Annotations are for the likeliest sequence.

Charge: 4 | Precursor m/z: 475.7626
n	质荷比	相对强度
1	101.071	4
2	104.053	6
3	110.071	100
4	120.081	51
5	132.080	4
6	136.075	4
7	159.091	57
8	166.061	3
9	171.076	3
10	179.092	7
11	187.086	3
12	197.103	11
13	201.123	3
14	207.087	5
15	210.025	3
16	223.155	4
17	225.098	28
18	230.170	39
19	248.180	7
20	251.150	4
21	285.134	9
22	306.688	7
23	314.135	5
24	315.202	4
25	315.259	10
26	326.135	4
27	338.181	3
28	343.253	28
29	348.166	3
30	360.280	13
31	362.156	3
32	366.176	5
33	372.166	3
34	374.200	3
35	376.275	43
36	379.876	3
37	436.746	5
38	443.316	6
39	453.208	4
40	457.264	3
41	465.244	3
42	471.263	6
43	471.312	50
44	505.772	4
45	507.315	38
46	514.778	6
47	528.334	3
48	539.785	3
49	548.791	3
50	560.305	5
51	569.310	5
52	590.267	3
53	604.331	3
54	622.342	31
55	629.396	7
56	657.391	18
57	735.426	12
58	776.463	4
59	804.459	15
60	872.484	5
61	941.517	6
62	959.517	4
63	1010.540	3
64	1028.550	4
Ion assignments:
m/z 376.275: y_1 +K(tmt)
m/z 507.315: y_2 +M
m/z 622.342: y_3 +D
m/z 735.426: y_4 +L
m/z 872.484: y_5 +H
m/z 436.746: y_5++
m/z 959.517: y_6 +S
m/z 548.791: y_7++ +H
m/z 343.253: b_1 +(tmt)-L
m/z 471.312: b_2 +Q
m/z 657.391: b_3 +W
m/z 804.459: b_4 +F
m/z 941.517: b_5 +H
m/z 471.263: b_5++
m/z 1028.550: b_6 +S
m/z 514.778: b_6++
m/z 465.244: b_9+++ +HLD
m/z 604.331: y_3-H2O
m/z 539.785: y_7-H2O++
m/z 1010.540: b_6-H2O
m/z 505.772: b_6-H2O++
m/z 315.259: a_1
m/z 443.316: a_2
m/z 629.396: a_3
m/z 776.463: a_4
m/z 197.103: internal-HS-CO
m/z 207.087: internal-HS-H2O
m/z 223.155: internal-HL-CO
m/z 225.098: internal-HS
m/z 251.150: internal-HL
m/z 285.134: internal-FH
m/z 338.181: internal-SHL
m/z 362.156: internal-HSH
m/z 366.176: internal-HLD
m/z 372.166: internal-FHS
m/z 453.208: internal-SHLD
m/z 101.071: Q immonium
m/z 104.053: M immonium
m/z 110.071: H immonium
m/z 120.081: F immonium
m/z 159.091: W immonium
m/z 230.170: intact tag
Possible identities:
1) (tmt)-LQWFHSHLDMK(tmt) (confidence 0.99)
Formula: C83[13C]8H136N20[15N]2O20S | Cleavages seen: 10 of 10 | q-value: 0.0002 | Protein match: Translation machinery-associated protein 16 (Tma16, Q9CR02) | Protein positions: 55-65 | Species: Mus musculus | Measured neutral mass: 1899.021 Da | Order not fixed by the main ion series: none

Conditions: Taxon: Mus musculus. Conditions of this sample: material: primary lung fibroblasts; tmt channels: control, hypoosmotic, hyperosmotic, low temperature, high temperature (duplicates) mixed in one run. Protease for the digest: trypsin. The fragmentation method was HCD, and the measurements were made on Q Exactive.